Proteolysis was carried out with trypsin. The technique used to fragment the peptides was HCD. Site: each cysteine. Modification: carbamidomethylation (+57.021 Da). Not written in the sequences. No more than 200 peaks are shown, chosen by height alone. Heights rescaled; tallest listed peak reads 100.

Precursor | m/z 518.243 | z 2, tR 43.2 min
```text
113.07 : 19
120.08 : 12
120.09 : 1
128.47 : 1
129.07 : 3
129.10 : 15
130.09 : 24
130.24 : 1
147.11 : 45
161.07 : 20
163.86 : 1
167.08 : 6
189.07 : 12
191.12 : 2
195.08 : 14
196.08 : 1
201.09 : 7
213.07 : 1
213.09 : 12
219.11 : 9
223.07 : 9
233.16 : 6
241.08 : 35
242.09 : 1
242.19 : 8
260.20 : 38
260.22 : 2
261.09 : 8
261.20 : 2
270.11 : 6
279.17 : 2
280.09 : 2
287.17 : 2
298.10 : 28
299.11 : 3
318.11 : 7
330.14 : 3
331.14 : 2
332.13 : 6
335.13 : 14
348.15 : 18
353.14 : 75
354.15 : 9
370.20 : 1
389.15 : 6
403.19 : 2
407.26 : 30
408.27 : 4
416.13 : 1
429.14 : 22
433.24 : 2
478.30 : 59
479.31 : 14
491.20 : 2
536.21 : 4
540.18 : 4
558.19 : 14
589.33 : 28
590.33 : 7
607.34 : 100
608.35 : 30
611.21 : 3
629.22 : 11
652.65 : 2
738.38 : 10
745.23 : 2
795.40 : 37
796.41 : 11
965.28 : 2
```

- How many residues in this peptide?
  Residue count: 9.

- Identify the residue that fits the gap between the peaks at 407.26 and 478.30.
  Gap: 71.04 | Match: alanine (A) | Residue mass: 71.04

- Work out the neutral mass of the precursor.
  (m/z − 1.00728) × 2 = 1034.471 Da.

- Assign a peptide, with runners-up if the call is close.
  (-17.03)-QEGMEAFLK - firm

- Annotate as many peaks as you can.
  120.08 -> F immonium; 129.10 -> y1-H2O; 130.09 -> y1-NH3; 147.11 -> y1; 161.07 -> int. GM-CO; 189.07 -> int. GM; 191.12 -> int. AF-CO; 201.09 -> int. EA; 213.09 -> a2; 219.11 -> int. AF; 223.07 -> b2-H2O; 241.08 -> b2; 242.09 -> b2+i; 242.19 -> y2-H2O; 260.20 -> y2; 261.09 -> int. ME; 261.20 -> y2+i; 270.11 -> a3; 280.09 -> b3-H2O; 298.10 -> b3; 299.11 -> b3+i; 318.11 -> int. EGM; 330.14 -> int. EAF-H2O; 332.13 -> int. MEA; 348.15 -> int. EAF; 389.15 -> int. GMEA; 407.26 -> y3; 408.27 -> y3+i; 429.14 -> b4; 478.30 -> y4; 479.31 -> y4+i; 540.18 -> b5-H2O; 558.19 -> b5; 589.33 -> y5-H2O; 590.33 -> y5-H2O+i; 607.34 -> y5; 608.35 -> y5+i; 611.21 -> b6-H2O; 629.22 -> b6; 738.38 -> y6; 795.40 -> y7; 796.41 -> y7+i

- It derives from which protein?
  Carboxypeptidase M (CPM, P14384), residues 25 to 33.